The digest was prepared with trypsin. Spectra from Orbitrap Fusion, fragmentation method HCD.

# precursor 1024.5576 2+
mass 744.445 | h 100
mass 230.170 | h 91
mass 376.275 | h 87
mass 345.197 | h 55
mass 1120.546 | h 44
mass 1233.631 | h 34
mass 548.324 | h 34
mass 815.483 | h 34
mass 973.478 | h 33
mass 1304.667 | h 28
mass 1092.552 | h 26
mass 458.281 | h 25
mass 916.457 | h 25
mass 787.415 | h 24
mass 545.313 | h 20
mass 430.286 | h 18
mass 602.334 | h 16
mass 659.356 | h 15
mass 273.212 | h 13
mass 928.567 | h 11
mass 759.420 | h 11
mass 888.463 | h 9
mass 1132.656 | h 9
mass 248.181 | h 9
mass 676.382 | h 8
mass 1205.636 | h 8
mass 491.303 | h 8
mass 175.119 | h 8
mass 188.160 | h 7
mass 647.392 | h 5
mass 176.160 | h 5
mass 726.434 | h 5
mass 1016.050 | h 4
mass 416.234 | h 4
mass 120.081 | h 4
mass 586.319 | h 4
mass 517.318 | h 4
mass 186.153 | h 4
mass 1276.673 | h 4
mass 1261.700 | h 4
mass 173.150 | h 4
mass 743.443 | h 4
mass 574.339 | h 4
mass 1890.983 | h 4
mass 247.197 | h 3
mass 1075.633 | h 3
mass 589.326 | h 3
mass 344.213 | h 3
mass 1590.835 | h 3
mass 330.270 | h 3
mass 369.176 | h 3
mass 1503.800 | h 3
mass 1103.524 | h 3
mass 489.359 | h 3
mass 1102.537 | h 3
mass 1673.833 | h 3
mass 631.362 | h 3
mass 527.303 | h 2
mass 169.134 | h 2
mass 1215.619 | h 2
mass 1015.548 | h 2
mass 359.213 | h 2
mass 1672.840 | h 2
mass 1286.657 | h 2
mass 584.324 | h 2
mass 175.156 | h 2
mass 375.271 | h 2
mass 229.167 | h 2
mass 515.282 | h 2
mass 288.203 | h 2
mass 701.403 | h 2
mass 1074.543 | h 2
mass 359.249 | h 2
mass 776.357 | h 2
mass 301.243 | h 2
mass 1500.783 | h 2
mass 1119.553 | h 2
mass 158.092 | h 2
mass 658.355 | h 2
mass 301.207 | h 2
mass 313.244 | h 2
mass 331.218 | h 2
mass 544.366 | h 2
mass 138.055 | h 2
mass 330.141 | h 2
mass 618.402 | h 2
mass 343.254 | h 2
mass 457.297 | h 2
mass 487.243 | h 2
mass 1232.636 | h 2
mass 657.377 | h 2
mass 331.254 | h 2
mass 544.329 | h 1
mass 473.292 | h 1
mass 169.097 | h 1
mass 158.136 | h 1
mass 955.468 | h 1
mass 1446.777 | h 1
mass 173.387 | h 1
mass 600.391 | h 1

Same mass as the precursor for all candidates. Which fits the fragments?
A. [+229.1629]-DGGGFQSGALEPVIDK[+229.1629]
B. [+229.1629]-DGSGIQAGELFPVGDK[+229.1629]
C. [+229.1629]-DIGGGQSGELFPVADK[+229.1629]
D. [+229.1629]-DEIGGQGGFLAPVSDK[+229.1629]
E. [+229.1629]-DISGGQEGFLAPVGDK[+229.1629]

Candidate E: [+229.1629]-DISGGQEGFLAPVGDK[+229.1629]. Matched b and y ion counts: 5 for A, 13 for B, 7 for C, 4 for D and 26 for E.

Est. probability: 0.99
Fragment assignments: [(744.45, "y5"), (230.17, "whole tag"), (376.28, "y1"), (345.20, "b1"), (1120.55, "b9"), (1233.63, "b10"), (548.32, "y3"), (815.48, "y6"), (973.48, "b8"), (1304.67, "b11"), (1092.55, "a9"), (458.28, "b2"), (916.46, "b7"), (787.42, "b6"), (545.31, "b3"), (430.29, "a2"), (602.33, "b4"), (659.36, "b5"), (928.57, "y7"), (759.42, "a6"), (888.46, "a7"), (1132.66, "y9"), (1205.64, "a10"), (491.30, "y2"), (647.39, "y4"), (726.43, "y5-H2O"), (1016.05, "p-NH3^2"), (120.08, "F immonium"), (517.32, "a3"), (1276.67, "a11"), (1261.70, "y10"), (574.34, "a4"), (1075.63, "y8"), (1590.84, "y14"), (369.18, "internal PVGD"), (1503.80, "y13"), (1103.52, "b9-NH3"), (1102.54, "b9-H2O"), (1673.83, "b15 iso1"), (631.36, "a5"), (527.30, "b3-H2O"), (1215.62, "b10-H2O"), (1015.55, "p-H2O^2"), (1672.84, "b15"), (1286.66, "b11-H2O"), (584.32, "b4-H2O"), (359.25, "y1-NH3"), (1500.78, "b13"), (330.14, "internal SGGQ"), (473.29, "y2-H2O"), (169.10, "internal AP"), (955.47, "b8-H2O"), (1446.78, "y12")]